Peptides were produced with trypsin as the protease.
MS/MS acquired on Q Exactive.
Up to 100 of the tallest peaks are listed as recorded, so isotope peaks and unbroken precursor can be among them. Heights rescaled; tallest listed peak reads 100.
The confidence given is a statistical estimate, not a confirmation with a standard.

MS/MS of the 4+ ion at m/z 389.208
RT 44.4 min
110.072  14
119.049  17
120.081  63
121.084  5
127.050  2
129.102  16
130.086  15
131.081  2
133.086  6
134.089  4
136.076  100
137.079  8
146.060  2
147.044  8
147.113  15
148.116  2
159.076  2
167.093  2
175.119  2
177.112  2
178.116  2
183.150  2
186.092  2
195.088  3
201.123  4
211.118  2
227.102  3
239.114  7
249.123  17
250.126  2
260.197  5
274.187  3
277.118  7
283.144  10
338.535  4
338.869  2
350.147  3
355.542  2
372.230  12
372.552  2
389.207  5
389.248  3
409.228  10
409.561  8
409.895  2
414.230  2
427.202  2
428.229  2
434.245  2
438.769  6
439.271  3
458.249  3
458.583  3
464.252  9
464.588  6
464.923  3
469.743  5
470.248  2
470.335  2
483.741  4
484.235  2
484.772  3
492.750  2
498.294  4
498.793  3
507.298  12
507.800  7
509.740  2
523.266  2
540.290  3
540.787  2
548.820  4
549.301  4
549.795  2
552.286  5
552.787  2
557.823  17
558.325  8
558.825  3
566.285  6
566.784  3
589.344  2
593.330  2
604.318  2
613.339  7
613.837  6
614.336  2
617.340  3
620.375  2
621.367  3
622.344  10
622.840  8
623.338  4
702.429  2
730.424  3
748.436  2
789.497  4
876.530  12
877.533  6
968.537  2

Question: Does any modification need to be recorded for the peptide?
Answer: Modifications to report: none.

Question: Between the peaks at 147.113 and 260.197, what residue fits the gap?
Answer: That is a gap of 113.084, so it matches leucine or isoleucine (L/I) (residue mass 113.084).

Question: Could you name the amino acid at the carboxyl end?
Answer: It is lysine (K).

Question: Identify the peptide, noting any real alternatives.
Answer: YFETHSYRPILK
Match probability: 99%

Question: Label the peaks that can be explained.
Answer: imm. H (110.072), imm. F (120.081), imm. F iso1 (121.084), y1-H2O (129.102), y1-NH3 (130.086), imm. Y (136.076), imm. Y iso1 (137.079), y1 (147.113), y1 iso1 (148.116), internal TH-CO (211.118), internal TH (239.114), internal FE-CO (249.123), internal FE-CO iso1 (250.126), y2 (260.197), internal FE (277.118), a2 (283.144), y8+++ (338.535), y8+++ iso1 (338.869), parent++++ (389.207), y7++ (438.769), y7++ iso1 (439.271), y11+++ (464.252), y11+++ iso1 (464.588), y11+++ iso2 (464.923), y4 (470.335), y8-H2O++ (498.294), y8-H2O++ iso1 (498.793), y8++ (507.298), y8++ iso1 (507.800), y9-H2O++ (548.820), y9++ (557.823), y9++ iso1 (558.325), y9++ iso2 (558.825), y10-H2O++ (613.339), y10-H2O++ iso1 (613.837), y10-H2O++ iso2 (614.336), y10++ (622.344), y10++ iso1 (622.840), y10++ iso2 (623.338), y6 (789.497), y7 (876.530), y7 iso1 (877.533)